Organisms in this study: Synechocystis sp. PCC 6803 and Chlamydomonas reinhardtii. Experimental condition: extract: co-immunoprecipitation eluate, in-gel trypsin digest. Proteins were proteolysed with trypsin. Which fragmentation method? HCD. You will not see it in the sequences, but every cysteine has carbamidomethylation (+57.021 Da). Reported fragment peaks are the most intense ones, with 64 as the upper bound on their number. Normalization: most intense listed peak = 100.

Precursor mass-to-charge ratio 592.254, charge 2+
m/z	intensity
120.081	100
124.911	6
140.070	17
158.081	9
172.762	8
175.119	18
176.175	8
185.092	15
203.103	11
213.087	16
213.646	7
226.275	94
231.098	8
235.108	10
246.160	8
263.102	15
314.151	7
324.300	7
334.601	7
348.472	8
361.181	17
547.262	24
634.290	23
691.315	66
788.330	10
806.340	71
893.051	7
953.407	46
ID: ETFDGSWADR, probability 99%
Chemical formula: C51H70N14O19
Explained intensity: 68%
Backbone bonds with an ion: 7 of 9
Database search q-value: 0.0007
From protein: Calreticulin (Q9STD3)
Observed mass: 1182.493 Da
Fragment ions: {"120.08": "imm. F", "175.12": "y1", "203.10": "a2", "213.09": "b2-H2O", "231.10": "b2", "235.11": "internal FD-CO", "263.10": "internal FD", "361.18": "y3", "547.26": "y4", "634.29": "y5", "691.32": "y6", "788.33": "y7-H2O", "806.34": "y7", "953.41": "y8"}